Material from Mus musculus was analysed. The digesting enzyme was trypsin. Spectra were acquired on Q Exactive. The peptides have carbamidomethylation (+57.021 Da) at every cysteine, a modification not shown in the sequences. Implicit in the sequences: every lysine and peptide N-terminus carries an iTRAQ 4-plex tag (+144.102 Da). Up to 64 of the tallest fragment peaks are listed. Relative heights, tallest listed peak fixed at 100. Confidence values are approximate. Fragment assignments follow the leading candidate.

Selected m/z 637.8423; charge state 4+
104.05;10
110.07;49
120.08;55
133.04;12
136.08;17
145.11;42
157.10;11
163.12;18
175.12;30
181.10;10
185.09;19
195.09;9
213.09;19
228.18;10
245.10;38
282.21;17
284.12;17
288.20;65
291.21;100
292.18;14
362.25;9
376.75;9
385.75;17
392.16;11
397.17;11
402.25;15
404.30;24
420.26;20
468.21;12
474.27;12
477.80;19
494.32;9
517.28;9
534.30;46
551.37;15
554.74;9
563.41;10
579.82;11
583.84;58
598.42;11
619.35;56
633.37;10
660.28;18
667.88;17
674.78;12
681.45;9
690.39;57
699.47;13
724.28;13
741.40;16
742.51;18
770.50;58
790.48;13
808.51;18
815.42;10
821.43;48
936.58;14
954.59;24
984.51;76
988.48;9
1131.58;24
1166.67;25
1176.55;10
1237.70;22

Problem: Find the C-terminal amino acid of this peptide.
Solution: Lysine, i.e. K.

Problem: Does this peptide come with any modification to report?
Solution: Yes, list oxidation on M13.

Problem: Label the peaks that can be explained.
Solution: {"291.21": "y_1", "420.26": "y_2", "534.30": "y_3", "633.37": "y_4", "690.39": "y_5", "821.43": "y_6", "598.42": "b_4", "699.47": "b_5", "770.50": "b_6", "385.75": "b_6(2+)", "954.59": "b_8", "477.80": "b_8(2+)", "1166.67": "b_10", "583.84": "b_10(2+)", "1237.70": "b_11", "619.35": "b_11(2+)", "667.88": "b_12(2+)", "741.40": "b_13(2+)", "402.25": "y_2-H2O", "517.28": "y_3-NH3", "681.45": "b_5-H2O", "376.75": "b_6-H2O(2+)", "936.58": "b_8-H2O", "742.51": "a_6", "157.10": "internal GV", "185.09": "internal PS", "213.09": "internal PD", "245.10": "internal PM(ox)", "284.12": "internal PDA", "392.16": "internal PM(ox)F", "397.17": "internal PSPD", "468.21": "internal PSPDA", "104.05": "immonium M", "120.08": "immonium F", "145.11": "tag ion"}

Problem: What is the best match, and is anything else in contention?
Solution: RVVVTAPSPDAPM(ox)FVMGVNEK
Conf.: 99%

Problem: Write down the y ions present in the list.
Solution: y1, y2, y3, y4, y5 and y6.